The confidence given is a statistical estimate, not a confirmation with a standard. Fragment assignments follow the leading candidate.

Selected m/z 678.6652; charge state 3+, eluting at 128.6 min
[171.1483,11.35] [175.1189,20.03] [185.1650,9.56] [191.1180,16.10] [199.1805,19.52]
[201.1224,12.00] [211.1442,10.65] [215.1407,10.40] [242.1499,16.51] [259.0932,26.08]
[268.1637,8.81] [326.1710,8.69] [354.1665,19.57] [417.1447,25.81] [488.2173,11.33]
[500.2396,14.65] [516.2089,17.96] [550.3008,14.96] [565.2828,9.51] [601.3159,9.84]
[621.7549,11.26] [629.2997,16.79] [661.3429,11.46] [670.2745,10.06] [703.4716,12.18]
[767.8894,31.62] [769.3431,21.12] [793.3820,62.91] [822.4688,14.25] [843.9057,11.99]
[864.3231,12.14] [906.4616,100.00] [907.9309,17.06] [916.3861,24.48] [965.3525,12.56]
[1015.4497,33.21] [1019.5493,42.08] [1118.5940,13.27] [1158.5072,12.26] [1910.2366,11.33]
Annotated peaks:
* 175.1189 = y1
* 550.3008 = y4
* 793.3820 = y6
* 906.4616 = y7
* 1019.5493 = y8
* 767.8894 = y13²⁺
* 259.0932 = b2
* 500.2396 = b4
* 769.3431 = b7
* 916.3861 = b8
* 1015.4497 = b9
* 661.3429 = y5-NH3
* 354.1665 = b3-H2O
* 242.1499 = int IQ
* 417.1447 = int PGDM[Oxidation]
* 629.2997 = int PGDM[Oxidation]VI
Peptide: EEIQPGDM[Oxidation]VIIDQFIDR (99%)
Formula: C88H140N22O31S; Calculated mass: 2032.9776 Da; Precursor error: -1.9 ppm; Share of listed intensity explained: 62%; Bond coverage: 9 of 16; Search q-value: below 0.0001; Neutral mass: 2032.974 Da; Residues whose order the peaks leave open: I3-Q4, P5-D7, D12-Q13, F14-D16

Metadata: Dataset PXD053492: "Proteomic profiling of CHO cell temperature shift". The sample was obtained from Cricetulus griseus. Peptides were generated by digestion with trypsin. Data were collected with HCD fragmentation on Orbitrap Eclipse.